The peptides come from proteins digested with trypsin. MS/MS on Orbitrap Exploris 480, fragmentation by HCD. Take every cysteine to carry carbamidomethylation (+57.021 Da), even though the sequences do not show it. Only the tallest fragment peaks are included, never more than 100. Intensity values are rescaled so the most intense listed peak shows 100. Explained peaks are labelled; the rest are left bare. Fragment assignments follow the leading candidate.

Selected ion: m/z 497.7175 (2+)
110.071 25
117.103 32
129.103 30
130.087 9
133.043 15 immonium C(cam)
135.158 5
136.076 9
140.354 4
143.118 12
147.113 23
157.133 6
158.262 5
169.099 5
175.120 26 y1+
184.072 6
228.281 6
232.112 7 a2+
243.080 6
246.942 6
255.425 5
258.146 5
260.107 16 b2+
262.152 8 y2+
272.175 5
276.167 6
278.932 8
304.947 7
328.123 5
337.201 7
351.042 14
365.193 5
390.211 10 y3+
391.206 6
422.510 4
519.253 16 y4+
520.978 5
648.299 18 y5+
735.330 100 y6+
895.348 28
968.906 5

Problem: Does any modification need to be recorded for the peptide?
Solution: The answer is no.

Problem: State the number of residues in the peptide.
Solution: Length: 8 residues.

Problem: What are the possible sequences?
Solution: VCSEEQSR [0.99]

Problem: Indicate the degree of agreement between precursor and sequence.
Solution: The computed m/z is 497.7166; the error is therefore +1.9 ppm.